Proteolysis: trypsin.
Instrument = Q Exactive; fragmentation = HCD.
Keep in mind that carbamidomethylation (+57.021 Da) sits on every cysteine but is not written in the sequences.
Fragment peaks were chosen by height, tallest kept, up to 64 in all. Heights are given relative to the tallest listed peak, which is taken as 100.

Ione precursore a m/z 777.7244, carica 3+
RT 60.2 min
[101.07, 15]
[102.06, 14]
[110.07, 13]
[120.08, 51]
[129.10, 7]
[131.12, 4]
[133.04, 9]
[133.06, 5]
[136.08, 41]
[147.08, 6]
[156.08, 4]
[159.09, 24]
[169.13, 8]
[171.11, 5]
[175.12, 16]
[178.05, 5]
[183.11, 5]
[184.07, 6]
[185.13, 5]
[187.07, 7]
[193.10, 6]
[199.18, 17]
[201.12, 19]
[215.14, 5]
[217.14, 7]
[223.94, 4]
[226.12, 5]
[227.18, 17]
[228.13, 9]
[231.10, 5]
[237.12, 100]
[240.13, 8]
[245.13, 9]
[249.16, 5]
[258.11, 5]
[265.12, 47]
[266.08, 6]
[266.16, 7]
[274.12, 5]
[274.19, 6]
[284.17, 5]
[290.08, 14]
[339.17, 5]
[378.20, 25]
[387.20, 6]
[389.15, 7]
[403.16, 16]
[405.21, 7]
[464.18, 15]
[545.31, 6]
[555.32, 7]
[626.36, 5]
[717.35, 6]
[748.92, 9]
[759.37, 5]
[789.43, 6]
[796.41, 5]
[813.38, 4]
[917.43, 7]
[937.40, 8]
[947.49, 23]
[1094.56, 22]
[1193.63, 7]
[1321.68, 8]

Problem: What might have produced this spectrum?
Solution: TYLMLCEVQVFGTYASLAHK
Assignment confidence: almost certain

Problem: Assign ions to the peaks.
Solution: 101.07 (imm Q) | 102.06 (imm E) | 110.07 (imm H) | 120.08 (imm F) | 129.10 (y(1)-H2O) | 133.04 (imm C(cam)) | 136.08 (imm Y) | 183.11 (internal SL-H2O) | 185.13 (internal LA) | 201.12 (internal SL) | 217.14 (internal LM-CO) | 228.13 (internal VQ) | 237.12 (a(2)) | 245.13 (internal LM) | 265.12 (b(2)) | 266.16 (y(2)-H2O) | 274.12 (internal LC) | 284.17 (y(2)) | 290.08 (internal CE) | 378.20 (b(3)) | 389.15 (internal CEV) | 403.16 (internal LCE) | 405.21 (internal VFGT) | 555.32 (y(5)) | 626.36 (y(6)) | 789.43 (y(7)) | 947.49 (y(9)) | 1094.56 (y(10)) | 1193.63 (y(11)) | 1321.68 (y(12))

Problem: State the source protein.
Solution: Fucolectin tachylectin-4 pentraxin-1 domain-containing protein (BOX15_Mlig003756g1, A0A267EAV6), residues 273 to 292; it is shared, with other genes numbering 8.

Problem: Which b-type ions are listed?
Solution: b2 and b3.